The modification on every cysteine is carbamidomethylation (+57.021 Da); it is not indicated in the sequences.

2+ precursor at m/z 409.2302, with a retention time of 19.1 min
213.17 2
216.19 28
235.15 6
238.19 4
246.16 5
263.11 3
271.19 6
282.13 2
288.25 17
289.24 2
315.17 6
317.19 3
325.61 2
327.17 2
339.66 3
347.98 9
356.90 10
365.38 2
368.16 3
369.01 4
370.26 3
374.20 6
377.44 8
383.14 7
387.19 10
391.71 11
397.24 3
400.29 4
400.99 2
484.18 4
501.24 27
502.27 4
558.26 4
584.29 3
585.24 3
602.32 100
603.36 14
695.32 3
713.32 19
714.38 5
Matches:
- SQTNVLR (0.99)
Theoretical neutral mass: 816.4454 Da
Backbone bonds with an ion: 4 of 6
Measured neutral mass: 816.446 Da
Explained peaks: 602.32 y5, 216.19 b2, 501.24 y4, 713.32 y6-NH3, 288.25 y2, 603.36 y5 isotope, 356.90 y6-H2O++, 387.19 y3, 271.19 y2-NH3, 714.38 y6-NH3 isotope, 584.29 y5-H2O, 370.26 y3-NH3, 317.19 b3

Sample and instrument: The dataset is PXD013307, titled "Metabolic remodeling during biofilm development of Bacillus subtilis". The sample was prepared from Bacillus subtilis subsp. subtilis NCIB 3610 = ATCC 6051 = DSM 10. Sample conditions: strain: NCIB 3610; material: pellicle biofilm cells; time: 32 h. The sample was digested using trypsin. The method of fragmentation was HCD. MS2 resolution: low (0.5 m/z tolerance).